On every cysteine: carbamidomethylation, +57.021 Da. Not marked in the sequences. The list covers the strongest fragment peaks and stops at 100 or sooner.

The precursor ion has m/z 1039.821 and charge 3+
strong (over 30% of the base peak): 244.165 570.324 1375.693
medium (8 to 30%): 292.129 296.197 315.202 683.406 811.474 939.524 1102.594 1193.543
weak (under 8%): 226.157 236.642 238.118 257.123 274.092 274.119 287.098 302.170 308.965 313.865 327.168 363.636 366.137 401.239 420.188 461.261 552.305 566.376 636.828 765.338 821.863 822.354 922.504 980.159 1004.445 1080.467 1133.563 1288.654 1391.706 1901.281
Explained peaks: 244.165 y2, 315.202 y3, 570.324 y6, 683.406 y7, 811.474 y8, 939.524 y9, 1102.594 y10, 1288.654 y11, 1375.693 y12, 401.239 b4, 1080.467 b11, 1193.543 b12, 552.305 y6-H2O, 922.504 y9-NH3, 461.261 y9-H2O++, 296.197 b3-H2O, 257.123 int(QQ), 274.119 int(SW), 292.129 int(YQ), 302.170 int(TIS), 327.168 int(PGTA), 420.188 int(YQQ)
Best hit: VTISCSGSSSNIGN[Deamidated]N[Deamidated]YVSWYQQLPGTAPK
Confidence: 75%
Other possibilities: none found
Precursor neutral mass: 3116.441 Da

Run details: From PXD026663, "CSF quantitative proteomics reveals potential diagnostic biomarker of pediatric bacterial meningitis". Species sampled: Homo sapiens. The sample: material: cerebrospinal fluid. Cleaved with trypsin. Instrument | Q Exactive. The peak lists were processed by MaxQuant, which moves fragments of known charge to their 1+ m/z.